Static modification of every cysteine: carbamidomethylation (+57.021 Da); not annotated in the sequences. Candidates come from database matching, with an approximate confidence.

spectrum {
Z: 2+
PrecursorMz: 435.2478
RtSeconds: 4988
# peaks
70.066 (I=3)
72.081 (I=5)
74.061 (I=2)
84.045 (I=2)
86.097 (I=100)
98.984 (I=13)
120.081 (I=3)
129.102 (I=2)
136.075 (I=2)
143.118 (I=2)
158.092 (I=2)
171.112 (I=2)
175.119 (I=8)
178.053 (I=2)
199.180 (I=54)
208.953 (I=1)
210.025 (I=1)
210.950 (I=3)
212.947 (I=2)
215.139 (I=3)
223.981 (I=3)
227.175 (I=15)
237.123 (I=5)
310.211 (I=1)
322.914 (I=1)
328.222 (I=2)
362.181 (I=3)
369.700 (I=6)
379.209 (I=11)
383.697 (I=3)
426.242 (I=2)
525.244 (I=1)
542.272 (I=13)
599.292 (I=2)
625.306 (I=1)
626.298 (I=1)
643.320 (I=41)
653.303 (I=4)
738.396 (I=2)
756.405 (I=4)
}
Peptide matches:
1) LLTYGFR, probability 0.99
PTMs: none
Elemental formula: C42H64N10O10
Cleavages seen: 5 of 6
Organism: Pseudomonas aeruginosa
Neutral mass: 868.481 Da
Assignments:
immonium L/I: 86.10
a2: 199.18
y5: 643.32
b2: 227.18
y4: 542.27
y3: 379.21
y1: 175.12
y6-H2O++: 369.70
y6: 756.41
immonium F: 120.08
y3-NH3: 362.18
internal LT: 215.14
prec-H2O++: 426.24
immonium Y: 136.08
y6-H2O: 738.40
y1-NH3: 158.09
immonium T: 74.06
b3: 328.22
y5-H2O: 625.31
b3-H2O: 310.21
y4-NH3: 525.24
y5-NH3: 626.30

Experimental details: Sample species: Pseudomonas aeruginosa PAO1. The sample: strain: PAO1; material: cell lysate; medium: iron-starvation medium. Proteolysis: trypsin. The instrument used was Q Exactive.